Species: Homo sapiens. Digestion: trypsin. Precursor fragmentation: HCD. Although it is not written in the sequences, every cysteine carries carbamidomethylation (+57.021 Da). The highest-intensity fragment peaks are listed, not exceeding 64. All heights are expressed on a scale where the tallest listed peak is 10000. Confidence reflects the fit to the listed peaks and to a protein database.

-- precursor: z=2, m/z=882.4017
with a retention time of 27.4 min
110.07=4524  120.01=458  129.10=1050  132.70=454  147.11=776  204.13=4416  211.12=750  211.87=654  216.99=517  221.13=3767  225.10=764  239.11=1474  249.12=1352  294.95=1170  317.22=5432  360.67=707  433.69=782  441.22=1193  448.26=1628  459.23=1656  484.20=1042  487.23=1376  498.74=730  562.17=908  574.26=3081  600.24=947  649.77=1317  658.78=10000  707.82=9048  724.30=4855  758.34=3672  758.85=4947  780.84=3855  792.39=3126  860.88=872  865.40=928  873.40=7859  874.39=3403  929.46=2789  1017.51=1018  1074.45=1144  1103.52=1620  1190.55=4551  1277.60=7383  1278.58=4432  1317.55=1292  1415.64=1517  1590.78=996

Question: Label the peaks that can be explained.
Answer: imm H = 110.07, y1-18 = 129.10, y1 = 147.11, y2 = 204.13, internal TH-28 = 211.12, a2 = 221.13, internal HS = 225.10, internal TH = 239.11, b2 = 249.12, y3 = 317.22, y4 = 448.26, a4 = 459.23, b4 = 487.23, b5 = 574.26, b12-18^2 = 649.77, b12^2 = 658.78, y13^2 = 707.82, b13^2 = 724.30, y14^2 = 758.34, y14^2 13C = 758.85, b14^2 = 780.84, y7 = 792.39, precursor-18^2 = 873.40, y8 = 929.46, y10 = 1103.52, y11 = 1190.55, y12 = 1277.60

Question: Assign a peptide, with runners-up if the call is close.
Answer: TFTHSSSSHSQEMLGK
Assignment confidence: 0.99

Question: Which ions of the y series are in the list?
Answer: y1, y2, y3, y4, y7, y8, y10, y11, y12, y13 and y14.